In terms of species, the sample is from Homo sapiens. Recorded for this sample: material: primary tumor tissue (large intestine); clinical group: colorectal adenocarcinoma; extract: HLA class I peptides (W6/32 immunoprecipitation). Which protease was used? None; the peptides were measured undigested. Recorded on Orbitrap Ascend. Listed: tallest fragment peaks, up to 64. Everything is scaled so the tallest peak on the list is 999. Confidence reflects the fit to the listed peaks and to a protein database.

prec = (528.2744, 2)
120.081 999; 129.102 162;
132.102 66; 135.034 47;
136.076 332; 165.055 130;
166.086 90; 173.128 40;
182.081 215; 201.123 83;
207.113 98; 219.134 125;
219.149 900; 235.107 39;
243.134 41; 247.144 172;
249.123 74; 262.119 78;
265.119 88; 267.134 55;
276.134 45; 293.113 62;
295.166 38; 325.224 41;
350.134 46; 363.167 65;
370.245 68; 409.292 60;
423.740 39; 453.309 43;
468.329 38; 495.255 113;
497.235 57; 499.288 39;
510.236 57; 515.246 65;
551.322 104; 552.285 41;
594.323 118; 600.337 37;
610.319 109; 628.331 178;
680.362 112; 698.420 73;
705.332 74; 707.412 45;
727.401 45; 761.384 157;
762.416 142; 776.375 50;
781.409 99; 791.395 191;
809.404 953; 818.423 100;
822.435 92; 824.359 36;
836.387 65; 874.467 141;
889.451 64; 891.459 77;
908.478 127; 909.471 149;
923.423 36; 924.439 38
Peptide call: FVEEKGALY
Probability: 99%
Mods: none
Monoisotopic mass: 1054.5335 Da
Explained intensity: 55%
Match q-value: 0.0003
Protein: PDZ and LIM domain protein 5 (PDLIM5, Q96HC4)
Order not shown by the fragments: K5-A7
Ion assignments:
immonium F 120.081
immonium Y 136.076
y1+ 182.081
a2+ 219.149
b2+ 247.144
y2+ 295.166
internal KGAL 370.245
y5+ 551.322
y6+ 680.362
b7+ 761.384
y7-H2O+ 791.395
y7+ 809.404
b8+ 874.467
y8+ 908.478
Further peaks fit a co-eluting peptide: FSDIVKQGY (2+), giving b2+ 235.107, b3+ 350.134, y4+ 495.255, y5+ 594.323, y6+ 707.412, y7+ 822.435, y8+ 909.471